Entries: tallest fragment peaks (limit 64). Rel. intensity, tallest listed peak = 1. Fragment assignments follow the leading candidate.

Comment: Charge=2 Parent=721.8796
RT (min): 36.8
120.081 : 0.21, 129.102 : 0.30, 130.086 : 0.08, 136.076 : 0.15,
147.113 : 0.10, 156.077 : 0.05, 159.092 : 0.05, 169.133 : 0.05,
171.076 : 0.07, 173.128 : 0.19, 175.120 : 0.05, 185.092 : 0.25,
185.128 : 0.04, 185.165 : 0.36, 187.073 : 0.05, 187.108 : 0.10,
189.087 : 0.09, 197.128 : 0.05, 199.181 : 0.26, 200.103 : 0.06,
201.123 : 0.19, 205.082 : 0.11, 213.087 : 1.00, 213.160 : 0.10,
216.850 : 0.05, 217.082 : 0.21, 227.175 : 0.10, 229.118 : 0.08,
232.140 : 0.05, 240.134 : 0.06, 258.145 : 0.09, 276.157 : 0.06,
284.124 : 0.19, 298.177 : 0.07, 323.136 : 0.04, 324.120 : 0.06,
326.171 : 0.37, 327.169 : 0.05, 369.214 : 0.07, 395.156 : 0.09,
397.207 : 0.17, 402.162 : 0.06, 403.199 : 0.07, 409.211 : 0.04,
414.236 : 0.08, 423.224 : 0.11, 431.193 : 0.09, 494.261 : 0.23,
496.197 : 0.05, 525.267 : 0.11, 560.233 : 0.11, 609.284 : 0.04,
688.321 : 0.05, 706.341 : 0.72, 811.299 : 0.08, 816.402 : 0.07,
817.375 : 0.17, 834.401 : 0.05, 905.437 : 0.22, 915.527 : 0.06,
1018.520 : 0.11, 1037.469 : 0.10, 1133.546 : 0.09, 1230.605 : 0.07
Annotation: 147.113 y1, 276.157 y2, 423.224 y3, 494.261 y4, 609.284 y5, 706.341 y6, 834.401 y7, 905.437 y8, 1018.520 y9, 1133.546 y10, 1230.605 y11, 213.160 b2, 129.102 y1-H2O, 130.086 y1-NH3, 258.145 y2-H2O, 817.375 y7-NH3, 185.165 a2, 284.124 internal-PDA, 326.171 internal-PDI, 397.207 internal-PDIA, 431.193 internal-PDAF, 525.267 internal-PDIAQ, 560.233 internal-PDAFE, 120.081 immonium F
Sequence: IVPDIAQPDAFEK
Match probability: 0.99
PTMs: none
Chemical formula: C66H103N15O21
Theoretical neutral mass: 1441.7453 Da
Error: -0.4 ppm
Explained intensity: 49%
Bonds covered: 11 of 12
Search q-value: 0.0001
Source protein: NAD(P)-binding protein (AA0117_g1769, A0A177D8X0)
Neutral mass: 1441.745 Da

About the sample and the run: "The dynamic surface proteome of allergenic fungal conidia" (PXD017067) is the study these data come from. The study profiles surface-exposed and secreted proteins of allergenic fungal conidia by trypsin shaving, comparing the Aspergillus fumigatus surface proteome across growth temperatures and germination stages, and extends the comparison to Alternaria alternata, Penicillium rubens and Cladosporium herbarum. For digestion, trypsin was used. MS/MS acquired on Q Exactive.